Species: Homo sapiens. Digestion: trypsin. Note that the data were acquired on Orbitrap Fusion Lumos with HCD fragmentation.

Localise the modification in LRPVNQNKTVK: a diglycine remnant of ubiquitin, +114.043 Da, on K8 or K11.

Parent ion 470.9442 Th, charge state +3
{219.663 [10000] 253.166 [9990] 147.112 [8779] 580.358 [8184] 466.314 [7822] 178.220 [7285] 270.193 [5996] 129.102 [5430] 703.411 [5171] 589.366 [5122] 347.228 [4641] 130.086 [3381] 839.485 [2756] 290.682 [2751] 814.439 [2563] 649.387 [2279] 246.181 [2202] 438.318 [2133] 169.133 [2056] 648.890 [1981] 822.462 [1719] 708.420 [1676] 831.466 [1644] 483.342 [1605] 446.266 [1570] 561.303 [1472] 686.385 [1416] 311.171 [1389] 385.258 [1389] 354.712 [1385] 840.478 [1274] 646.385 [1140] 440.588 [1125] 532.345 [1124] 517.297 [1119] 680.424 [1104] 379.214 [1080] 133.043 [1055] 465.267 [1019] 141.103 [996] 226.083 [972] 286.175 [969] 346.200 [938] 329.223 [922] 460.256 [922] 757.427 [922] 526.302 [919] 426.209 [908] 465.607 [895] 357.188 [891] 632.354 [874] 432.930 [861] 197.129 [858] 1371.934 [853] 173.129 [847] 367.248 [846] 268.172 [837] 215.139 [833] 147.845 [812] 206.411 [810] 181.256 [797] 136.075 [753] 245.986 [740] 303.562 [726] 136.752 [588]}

K8 accounts for y1 at 147.112, y2 at 246.181 and y3 at 347.228, which K11 cannot do. The modification resides on K8; written in full, LRPVNQNK[+114.0429]TVK.

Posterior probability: 99%
Interpreted peaks: y1-H2O 129.102 | y1-NH3 130.086 | y1 147.112 | int. PV-CO 169.133 | int. PV 197.129 | y2 246.181 | b2-NH3 253.166 | b2 270.193 | b5++ 290.682 | int. PVN 311.171 | y3-H2O 329.223 | b6-NH3++ 346.200 | y3 347.228 | b6++ 354.712 | int. NK[+114.0429] 357.188 | b3 367.248 | a4 438.318 | prec-NH3+++ 465.267 | b4 466.314 | b5 580.358 | y4 589.366 | a6 680.424 | y5-NH3 686.385 | y5 703.411 | b6 708.420 | y6-NH3 814.439 | b7 822.462 | y6 831.466